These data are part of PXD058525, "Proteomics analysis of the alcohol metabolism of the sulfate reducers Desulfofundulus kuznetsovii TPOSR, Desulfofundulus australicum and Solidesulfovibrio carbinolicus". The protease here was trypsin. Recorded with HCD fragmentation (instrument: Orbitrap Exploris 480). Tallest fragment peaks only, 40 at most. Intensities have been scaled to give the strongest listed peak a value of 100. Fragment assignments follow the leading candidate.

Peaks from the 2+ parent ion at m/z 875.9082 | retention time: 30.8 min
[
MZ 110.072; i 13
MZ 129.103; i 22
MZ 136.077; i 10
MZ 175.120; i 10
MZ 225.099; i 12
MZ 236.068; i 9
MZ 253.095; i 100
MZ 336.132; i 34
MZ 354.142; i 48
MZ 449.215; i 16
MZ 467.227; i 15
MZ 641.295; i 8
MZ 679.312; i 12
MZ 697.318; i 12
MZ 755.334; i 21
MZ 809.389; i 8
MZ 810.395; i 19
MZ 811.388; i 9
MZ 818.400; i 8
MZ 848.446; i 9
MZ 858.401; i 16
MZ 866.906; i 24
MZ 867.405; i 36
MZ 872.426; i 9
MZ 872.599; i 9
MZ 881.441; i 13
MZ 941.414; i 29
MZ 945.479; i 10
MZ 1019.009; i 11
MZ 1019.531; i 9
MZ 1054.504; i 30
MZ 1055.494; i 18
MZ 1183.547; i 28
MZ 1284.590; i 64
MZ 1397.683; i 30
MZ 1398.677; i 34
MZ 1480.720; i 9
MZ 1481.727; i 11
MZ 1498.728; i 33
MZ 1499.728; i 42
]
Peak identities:
175.120,y(1)
641.295,y(5)
755.334,y(6)
941.414,y(7)
1054.504,y(8)
1183.547,y(9)
1284.590,y(10)
1397.683,y(11)
1498.728,y(12)
818.400,y(13)^2
253.095,b(2)
354.142,b(3)
467.227,b(4)
697.318,b(6)
810.395,b(7)
1480.720,y(12)-H2O
809.389,y(13)-H2O^2
336.132,b(3)-H2O
449.215,b(4)-H2O
679.312,b(6)-H2O
225.099,a(2)
866.906,prec-H2O^2
867.405,prec-NH3^2
110.072,imm(H)
136.077,imm(Y)
1398.677,y(11) iso1
1481.727,y(12)-H2O iso1
1499.728,y(12) iso1
Interpretation: DHTITELWNSESYR
Assignment confidence: very high
Formula: C76H111N21O27; Intensity explained: 83%; Backbone bonds with an ion: 10 of 13; Source protein: Radical SAM protein (C3Y92_18790, A0A4V0YRB0); Position in protein: 367-380